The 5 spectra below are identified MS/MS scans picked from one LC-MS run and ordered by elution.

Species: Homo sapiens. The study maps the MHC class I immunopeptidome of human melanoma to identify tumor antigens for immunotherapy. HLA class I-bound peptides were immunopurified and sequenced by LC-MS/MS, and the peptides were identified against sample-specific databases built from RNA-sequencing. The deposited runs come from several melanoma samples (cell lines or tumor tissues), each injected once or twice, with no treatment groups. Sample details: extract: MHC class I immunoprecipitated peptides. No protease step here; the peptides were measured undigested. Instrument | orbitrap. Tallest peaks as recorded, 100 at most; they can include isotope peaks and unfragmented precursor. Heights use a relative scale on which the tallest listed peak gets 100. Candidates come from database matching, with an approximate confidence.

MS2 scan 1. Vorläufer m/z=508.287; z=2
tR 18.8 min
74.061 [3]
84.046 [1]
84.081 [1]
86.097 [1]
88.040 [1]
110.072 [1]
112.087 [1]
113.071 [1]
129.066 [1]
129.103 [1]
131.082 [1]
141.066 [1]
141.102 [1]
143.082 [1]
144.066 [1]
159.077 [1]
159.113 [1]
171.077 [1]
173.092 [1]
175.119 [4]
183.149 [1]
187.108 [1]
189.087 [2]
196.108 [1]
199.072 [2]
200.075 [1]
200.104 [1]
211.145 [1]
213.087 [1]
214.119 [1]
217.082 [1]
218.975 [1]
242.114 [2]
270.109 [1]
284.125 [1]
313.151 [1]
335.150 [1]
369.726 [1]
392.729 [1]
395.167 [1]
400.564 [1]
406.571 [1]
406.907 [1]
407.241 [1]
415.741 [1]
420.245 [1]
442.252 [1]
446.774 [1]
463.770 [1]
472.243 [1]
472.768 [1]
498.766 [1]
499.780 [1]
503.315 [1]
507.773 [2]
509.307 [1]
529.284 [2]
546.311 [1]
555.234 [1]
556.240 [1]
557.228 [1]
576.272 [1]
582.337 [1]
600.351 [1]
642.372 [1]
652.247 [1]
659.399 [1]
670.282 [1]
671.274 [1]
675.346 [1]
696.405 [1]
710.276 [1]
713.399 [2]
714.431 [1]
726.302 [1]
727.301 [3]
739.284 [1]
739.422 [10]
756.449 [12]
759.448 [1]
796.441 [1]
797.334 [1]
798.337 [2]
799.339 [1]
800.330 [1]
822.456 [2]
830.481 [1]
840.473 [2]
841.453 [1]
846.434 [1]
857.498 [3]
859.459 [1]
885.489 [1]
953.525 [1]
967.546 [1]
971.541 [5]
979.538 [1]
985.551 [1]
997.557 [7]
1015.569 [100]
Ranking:
- ASTPISQRR	very likely, 90%
Theoretical neutral mass: 1014.5570 Da
Matched intensity: 72%
Bonds covered: 6 of 8
Protein's organism: Homo sapiens
Residues the ladder does not order: S6-R8
Fragment assignments: 74.06 -> immonium T, 84.05 -> immonium Q-NH3, 86.10 -> immonium L/I, 112.09 -> immonium R-NH3, 131.08 -> a2, 141.07 -> b2-H2O, 159.08 -> b2, 175.12 -> y1, 242.11 -> b3-H2O, 369.73 -> y6-H2O 2+, 420.25 -> y7-H2O 2+, 442.25 -> y3-NH3, 463.77 -> y8-H2O 2+, 472.77 -> y8 2+, 499.78 -> p-NH3 2+, 529.28 -> y4-NH3, 546.31 -> y4, 582.34 -> int(PISQR), 642.37 -> y5-NH3, 659.40 -> y5, 739.42 -> y6-NH3, 756.45 -> y6, 840.47 -> y7-NH3, 841.45 -> b8, 857.50 -> y7, 1015.57 -> p

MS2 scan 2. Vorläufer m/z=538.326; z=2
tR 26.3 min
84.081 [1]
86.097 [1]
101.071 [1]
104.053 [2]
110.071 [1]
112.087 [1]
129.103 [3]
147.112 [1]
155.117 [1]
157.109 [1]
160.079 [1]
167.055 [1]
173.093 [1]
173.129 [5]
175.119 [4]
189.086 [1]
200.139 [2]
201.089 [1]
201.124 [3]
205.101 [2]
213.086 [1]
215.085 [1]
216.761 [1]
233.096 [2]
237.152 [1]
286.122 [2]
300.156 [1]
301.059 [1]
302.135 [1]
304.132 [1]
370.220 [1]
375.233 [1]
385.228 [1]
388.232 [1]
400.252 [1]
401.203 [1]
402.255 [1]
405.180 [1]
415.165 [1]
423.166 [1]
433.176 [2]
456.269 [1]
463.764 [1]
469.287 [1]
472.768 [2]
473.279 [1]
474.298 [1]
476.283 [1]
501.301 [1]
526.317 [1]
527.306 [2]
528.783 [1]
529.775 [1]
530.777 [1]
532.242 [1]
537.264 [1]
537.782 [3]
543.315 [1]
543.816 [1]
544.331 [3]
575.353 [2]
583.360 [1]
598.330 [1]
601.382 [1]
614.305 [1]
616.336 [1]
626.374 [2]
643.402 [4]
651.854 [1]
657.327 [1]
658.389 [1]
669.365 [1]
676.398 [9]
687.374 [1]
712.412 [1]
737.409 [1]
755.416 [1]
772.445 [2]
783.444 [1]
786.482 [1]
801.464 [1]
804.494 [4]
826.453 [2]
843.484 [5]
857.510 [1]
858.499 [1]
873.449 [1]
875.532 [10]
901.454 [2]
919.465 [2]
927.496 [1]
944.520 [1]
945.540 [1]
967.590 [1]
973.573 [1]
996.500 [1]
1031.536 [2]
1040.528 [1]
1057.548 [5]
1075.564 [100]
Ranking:
- TVAKTVTVTR	near certain, 99%
Theoretical neutral mass: 1074.6397 Da
Matched intensity: 19%
Bonds covered: 7 of 9
Protein's organism: Homo sapiens
Residues the ladder does not order: T1-V2, V8-T9
Fragment assignments: 84.08 -> immonium K-NH3, 112.09 -> immonium R-NH3, 157.11 -> y1-H2O, 173.13 -> a2, 175.12 -> y1, 201.12 -> b2, 375.23 -> y3, 400.25 -> b4, 476.28 -> y4, 501.30 -> b5, 575.35 -> y5, 658.39 -> y6-H2O, 676.40 -> y6, 786.48 -> y7-H2O, 804.49 -> y7, 858.50 -> y8-NH3, 875.53 -> y8

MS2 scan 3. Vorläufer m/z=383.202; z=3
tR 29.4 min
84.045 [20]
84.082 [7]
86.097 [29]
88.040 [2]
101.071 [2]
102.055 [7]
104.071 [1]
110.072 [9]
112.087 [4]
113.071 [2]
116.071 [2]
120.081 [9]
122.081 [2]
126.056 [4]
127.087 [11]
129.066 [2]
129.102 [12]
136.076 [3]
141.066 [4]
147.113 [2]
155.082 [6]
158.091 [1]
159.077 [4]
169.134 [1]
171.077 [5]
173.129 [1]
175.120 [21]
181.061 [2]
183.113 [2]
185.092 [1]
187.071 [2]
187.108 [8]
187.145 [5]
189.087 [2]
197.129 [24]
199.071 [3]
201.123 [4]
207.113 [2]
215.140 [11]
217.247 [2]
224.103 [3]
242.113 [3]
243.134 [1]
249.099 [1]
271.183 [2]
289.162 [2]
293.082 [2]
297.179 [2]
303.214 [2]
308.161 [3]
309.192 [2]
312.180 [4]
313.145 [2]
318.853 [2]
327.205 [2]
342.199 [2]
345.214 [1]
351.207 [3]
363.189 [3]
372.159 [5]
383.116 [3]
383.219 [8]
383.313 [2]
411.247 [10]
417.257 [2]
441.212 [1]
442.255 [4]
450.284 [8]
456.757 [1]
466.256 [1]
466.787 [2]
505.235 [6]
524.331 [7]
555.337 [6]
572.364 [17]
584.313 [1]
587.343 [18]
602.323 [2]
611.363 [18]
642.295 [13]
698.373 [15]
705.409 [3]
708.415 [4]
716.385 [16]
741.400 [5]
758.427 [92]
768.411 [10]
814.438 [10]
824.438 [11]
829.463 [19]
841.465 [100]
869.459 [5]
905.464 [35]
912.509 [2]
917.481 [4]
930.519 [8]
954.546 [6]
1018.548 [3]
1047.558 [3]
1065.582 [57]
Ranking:
- ELM(+15.99)GELQRR	near certain, 99%
Theoretical neutral mass: 1146.5815 Da
Matched intensity: 46%
Bonds covered: 6 of 8
Protein's organism: Homo sapiens
Residues the ladder does not order: L6-R8
Fragment assignments: 84.05 -> immonium E-H2O, 86.10 -> immonium L/I, 101.07 -> immonium Q, 102.06 -> a1, 112.09 -> immonium R-NH3, 158.09 -> y1-NH3, 175.12 -> y1, 215.14 -> a2, 243.13 -> b2, 342.20 -> y5-H2O 2+, 351.21 -> y5 2+, 372.16 -> b3-H2O, 442.26 -> y3-NH3, 555.34 -> y4-NH3, 572.36 -> y4, 741.40 -> y6-NH3, 758.43 -> y6, 841.47 -> y7-CH4SO, 905.46 -> y7, 954.55 -> y8-CH4SO, 1018.55 -> y8

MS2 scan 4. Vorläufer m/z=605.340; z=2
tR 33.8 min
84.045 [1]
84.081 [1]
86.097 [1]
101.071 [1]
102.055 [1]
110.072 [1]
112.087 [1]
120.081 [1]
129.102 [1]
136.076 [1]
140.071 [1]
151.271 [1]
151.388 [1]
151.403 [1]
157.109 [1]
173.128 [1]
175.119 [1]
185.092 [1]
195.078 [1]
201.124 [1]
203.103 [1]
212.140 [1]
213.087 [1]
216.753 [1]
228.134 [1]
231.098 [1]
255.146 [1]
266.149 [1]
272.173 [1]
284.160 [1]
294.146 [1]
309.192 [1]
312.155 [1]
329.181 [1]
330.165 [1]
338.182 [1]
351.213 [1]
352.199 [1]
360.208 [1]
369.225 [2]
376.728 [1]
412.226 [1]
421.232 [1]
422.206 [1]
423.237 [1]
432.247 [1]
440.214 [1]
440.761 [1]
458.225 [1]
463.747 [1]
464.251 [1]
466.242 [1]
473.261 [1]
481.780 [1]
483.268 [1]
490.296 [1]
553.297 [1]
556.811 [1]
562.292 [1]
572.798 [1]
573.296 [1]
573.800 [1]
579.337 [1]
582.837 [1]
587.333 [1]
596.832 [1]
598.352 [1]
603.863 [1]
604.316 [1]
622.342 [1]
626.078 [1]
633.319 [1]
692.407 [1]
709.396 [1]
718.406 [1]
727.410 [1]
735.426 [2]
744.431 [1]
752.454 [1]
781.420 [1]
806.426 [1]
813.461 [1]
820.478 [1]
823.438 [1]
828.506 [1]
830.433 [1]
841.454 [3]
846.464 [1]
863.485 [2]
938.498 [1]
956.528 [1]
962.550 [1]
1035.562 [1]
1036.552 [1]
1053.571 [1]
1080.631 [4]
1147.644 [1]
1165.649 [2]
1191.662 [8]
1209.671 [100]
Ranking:
- ETVQLRNPPR	very likely, 90%
Theoretical neutral mass: 1208.6626 Da
Matched intensity: 87%
Bonds covered: 8 of 9
Protein's organism: Homo sapiens
Residues the ladder does not order: L5-R6
Fragment assignments: 84.05 -> immonium E-H2O, 86.10 -> immonium L/I, 101.07 -> immonium Q, 102.06 -> a1, 112.09 -> immonium R-NH3, 157.11 -> y1-H2O, 175.12 -> y1, 203.10 -> a2, 213.09 -> b2-H2O, 231.10 -> b2, 255.15 -> y2-NH3, 272.17 -> y2, 312.16 -> b3-H2O, 330.17 -> b3, 351.21 -> y3-H2O, 352.20 -> y3-NH3, 369.23 -> y3, 376.73 -> y6 2+, 412.23 -> b7-H2O 2+, 421.23 -> b7 2+, 432.25 -> y7-NH3 2+, 440.21 -> b4-H2O, 440.76 -> y7 2+, 458.23 -> b4, 466.24 -> y4-NH3, 481.78 -> y8-NH3 2+, 483.27 -> y4, 490.30 -> y8 2+, 553.30 -> b5-H2O, 596.83 -> p-NH3 2+, 622.34 -> y5-NH3, 709.40 -> b6-H2O, 727.41 -> b6, 735.43 -> y6-NH3, 752.45 -> y6, 813.46 -> a7, 823.44 -> b7-H2O, 841.45 -> b7, 863.49 -> y7-NH3, 938.50 -> b8, 962.55 -> y8-NH3, 1035.56 -> b9, 1080.63 -> y9, 1209.67 -> p

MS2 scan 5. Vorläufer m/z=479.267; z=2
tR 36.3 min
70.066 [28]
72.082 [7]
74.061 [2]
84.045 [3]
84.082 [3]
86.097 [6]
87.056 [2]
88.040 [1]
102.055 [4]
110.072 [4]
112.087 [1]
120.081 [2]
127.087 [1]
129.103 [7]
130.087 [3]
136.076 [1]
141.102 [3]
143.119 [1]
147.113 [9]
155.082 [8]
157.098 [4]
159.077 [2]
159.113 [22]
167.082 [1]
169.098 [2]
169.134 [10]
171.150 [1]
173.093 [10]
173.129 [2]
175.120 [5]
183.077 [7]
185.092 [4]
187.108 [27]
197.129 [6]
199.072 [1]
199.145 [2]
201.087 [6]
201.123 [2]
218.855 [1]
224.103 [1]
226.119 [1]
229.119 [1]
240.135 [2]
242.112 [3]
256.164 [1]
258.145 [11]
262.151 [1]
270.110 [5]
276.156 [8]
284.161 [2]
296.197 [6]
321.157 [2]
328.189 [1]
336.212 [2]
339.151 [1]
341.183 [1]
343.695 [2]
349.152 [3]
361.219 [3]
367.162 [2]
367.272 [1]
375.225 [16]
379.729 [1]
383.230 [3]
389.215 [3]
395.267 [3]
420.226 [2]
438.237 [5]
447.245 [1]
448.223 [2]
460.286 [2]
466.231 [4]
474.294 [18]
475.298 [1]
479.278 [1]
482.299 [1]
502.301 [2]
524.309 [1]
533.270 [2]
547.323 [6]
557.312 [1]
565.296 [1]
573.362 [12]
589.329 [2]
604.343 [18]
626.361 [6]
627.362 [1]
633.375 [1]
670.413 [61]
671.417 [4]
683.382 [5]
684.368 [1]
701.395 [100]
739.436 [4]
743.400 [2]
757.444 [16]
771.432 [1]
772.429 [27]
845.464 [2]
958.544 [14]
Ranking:
- EASPVVVEK	near certain, 99%
Theoretical neutral mass: 956.5179 Da
Matched intensity: 43%
Bonds covered: 7 of 8
Protein's organism: Homo sapiens
Residues the ladder does not order: E1-A2
Fragment assignments: 70.07 -> immonium P, 72.08 -> immonium V, 84.05 -> immonium E-H2O, 84.08 -> immonium K-NH3, 102.06 -> a1, 129.10 -> y1-H2O, 130.09 -> y1-NH3, 147.11 -> y1, 173.09 -> a2, 183.08 -> b2-H2O, 201.09 -> b2, 258.15 -> y2-H2O, 270.11 -> b3-H2O, 276.16 -> y2, 284.16 -> int(SPV), 296.20 -> int(PVV), 328.19 -> int(VVE), 367.16 -> b4-H2O, 375.23 -> y3, 383.23 -> int(SPVV), 395.27 -> int(PVVV), 466.23 -> b5-H2O, 474.29 -> y4, 475.30 -> y4 isotope, 524.31 -> int(PVVVE), 565.30 -> b6-H2O, 573.36 -> y5, 670.41 -> y6, 671.42 -> y6 isotope, 739.44 -> y7-H2O, 757.44 -> y7